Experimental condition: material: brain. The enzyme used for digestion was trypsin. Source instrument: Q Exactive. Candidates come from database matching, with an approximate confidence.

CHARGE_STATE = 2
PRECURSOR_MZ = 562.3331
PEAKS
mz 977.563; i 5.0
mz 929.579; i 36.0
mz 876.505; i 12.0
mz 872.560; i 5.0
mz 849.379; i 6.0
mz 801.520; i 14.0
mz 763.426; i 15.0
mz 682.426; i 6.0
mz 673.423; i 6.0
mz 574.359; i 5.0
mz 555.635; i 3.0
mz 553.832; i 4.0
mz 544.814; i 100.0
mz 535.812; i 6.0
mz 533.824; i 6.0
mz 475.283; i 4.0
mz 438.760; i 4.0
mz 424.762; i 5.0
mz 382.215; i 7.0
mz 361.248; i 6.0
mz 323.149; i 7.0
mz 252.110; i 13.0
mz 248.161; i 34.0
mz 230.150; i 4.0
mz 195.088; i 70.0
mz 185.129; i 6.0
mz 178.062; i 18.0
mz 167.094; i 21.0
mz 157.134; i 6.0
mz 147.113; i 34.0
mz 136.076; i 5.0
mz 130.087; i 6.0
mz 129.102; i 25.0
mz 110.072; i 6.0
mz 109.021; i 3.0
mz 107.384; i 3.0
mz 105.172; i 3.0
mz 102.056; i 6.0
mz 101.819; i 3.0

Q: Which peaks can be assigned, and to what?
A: 147.113 is y1 +K | 248.161 is y2 +T | 361.248 is y3 +L | 574.359 is y6 +AAA | 673.423 is y7 +V | 801.520 is y8 +K | 872.560 is y9 +A | 929.579 is y10 +G | 533.824 is y11++ +H | 195.088 is b2 +GH | 252.110 is b3 +G | 323.149 is b4 +A | 763.426 is b9 | 382.215 is b9++ | 876.505 is b10 +L | 438.760 is b10++ | 977.563 is b11 +T | 129.102 is y1-H2O | 130.087 is y1-NH3 | 230.150 is y2-H2O | 167.094 is a2 | 157.134 is internal AL-CO | 185.129 is internal AL | 110.072 is immonium H

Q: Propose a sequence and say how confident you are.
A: GHGAKVAAALTK (very strong, 99%)